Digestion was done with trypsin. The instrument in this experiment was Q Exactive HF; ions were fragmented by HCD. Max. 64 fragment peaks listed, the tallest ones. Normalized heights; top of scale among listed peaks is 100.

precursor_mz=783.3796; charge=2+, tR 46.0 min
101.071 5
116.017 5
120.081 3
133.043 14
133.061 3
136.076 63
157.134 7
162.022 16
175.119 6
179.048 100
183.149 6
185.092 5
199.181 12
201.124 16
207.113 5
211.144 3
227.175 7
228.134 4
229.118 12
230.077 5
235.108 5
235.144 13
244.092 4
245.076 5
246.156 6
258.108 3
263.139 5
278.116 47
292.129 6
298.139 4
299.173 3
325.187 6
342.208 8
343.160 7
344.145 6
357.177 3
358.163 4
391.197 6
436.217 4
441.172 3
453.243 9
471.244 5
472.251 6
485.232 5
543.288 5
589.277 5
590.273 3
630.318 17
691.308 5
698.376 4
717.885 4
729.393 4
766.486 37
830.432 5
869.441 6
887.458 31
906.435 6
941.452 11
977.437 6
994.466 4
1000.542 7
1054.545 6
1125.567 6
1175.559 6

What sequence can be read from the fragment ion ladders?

Converting the precursor at m/z 783.3796 (2+) to neutral mass gives 1564.745 Da.

Stepping through the y ions from the C-terminus, beginning from water plus a proton (19.018):
y1 179.048: +160.030 = C(+57.02)
y2 278.116: +99.068 = V
y3 441.172: +163.056 = Y
Step from the final y ion to the whole peptide (MH+): 1124.58 = a gap (residues unknown)

Reading the b ions from the N-terminus, with a proton (1.007) as the start:
b2 227.175: +226.168 = a mass that would fit L/I + L/I
b3 342.208: +115.033 = D
b4 471.244: +129.036 = E
b 698.376: +227.132 = perhaps A + R, or L/I + N, or Q + V (order unknown)
b 941.452: +243.076 = perhaps D + Q, or E + N (order unknown)
b 1054.545: +113.093 = L/I
b 1125.567: +71.022 = A
MH+ minus water minus the last b ion: 422.17 = a gap (residues unknown)

These singly charged ions give only part of the sequence: [gap 226.168]DE[gap 227.132][gap 243.076]LAYVC[Carbamidomethyl]. Mass does not tell L from I, so L stands for either.

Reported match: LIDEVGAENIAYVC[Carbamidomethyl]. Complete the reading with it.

- LI: calculated 226.168, observed 226.168
- VGA: calculated 227.127, observed 227.132
- EN: calculated 243.086, observed 243.076
The whole peptide comes to 1564.744 Da, against 1564.745 measured.

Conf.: firm
Peak labels: 179.05 y1, 136.08 immonium Y, 278.12 y2, 201.12 int(ID-CO), 133.04 immonium C(cam), 235.14 int(YV-CO), 199.18 a2, 229.12 int(ID), 941.45 b9, 453.24 b4-H2O, 342.21 b3, 227.18 b2, 344.15 int(DEV), 1054.55 b10, 1125.57 b11, 235.11 int(AY), 471.24 b4, 207.11 int(AY-CO), 263.14 int(YV), 245.08 int(DE), 228.13 int(NI), 698.38 b7, 358.16 int(IDE), 244.09 int(EN), 441.17 y3, 258.11 int(GAE), 299.17 int(NIA), 357.18 int(ENI)